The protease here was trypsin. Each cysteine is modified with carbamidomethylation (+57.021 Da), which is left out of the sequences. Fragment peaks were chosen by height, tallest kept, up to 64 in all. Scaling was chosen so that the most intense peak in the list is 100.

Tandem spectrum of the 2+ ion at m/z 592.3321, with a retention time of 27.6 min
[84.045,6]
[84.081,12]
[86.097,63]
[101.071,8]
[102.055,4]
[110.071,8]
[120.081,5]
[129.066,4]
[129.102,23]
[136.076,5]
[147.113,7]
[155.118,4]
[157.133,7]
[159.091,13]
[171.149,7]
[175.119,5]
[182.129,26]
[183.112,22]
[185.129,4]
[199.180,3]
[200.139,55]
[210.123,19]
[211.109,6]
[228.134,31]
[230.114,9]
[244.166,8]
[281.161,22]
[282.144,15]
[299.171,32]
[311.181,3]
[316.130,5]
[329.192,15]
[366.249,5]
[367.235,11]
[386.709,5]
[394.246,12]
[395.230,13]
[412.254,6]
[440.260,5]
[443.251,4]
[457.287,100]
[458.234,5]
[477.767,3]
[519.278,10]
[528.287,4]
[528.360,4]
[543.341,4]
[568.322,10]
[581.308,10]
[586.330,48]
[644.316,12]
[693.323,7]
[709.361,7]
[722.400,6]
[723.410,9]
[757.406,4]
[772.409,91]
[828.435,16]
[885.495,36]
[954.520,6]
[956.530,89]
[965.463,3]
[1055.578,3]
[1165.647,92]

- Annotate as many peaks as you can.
  457.287 = y4, 772.409 = y6, 956.530 = y8, 86.097 = Imm-L/I, 200.139 = a2, 586.330 = y5, 885.495 = y7, 299.171 = b3, 228.134 = b2, 129.102 = y1-H2O, 281.161 = b3-H2O, 210.123 = b2-H2O, 282.144 = b3-NH3, 159.091 = Imm-W, 395.230 = b4-NH3, 84.081 = Imm-K-NH3, 394.246 = b4-H2O, 519.278 = b9++, 581.308 = b5-NH3, 568.322 = y5-H2O, 101.071 = a1, 147.113 = y1, 709.361 = b6-H2O, 157.133 = internal AL-CO, 84.045 = Imm-E-H2O, 211.109 = b2-NH3, 412.254 = b4, 440.260 = y4-NH3, 316.130 = internal WE, 386.709 = y6++, 443.251 = y7++, 185.129 = internal AL, 102.055 = Imm-E, 311.181 = internal PGR

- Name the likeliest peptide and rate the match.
  QVALWEPGRK
Probability correct: 99%

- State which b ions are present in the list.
  b2, b3, b4 and b9.

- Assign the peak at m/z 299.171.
  The ion b3 gives the peak at m/z 299.171; it corresponds to the first 3 residues (QVA), charge 1+.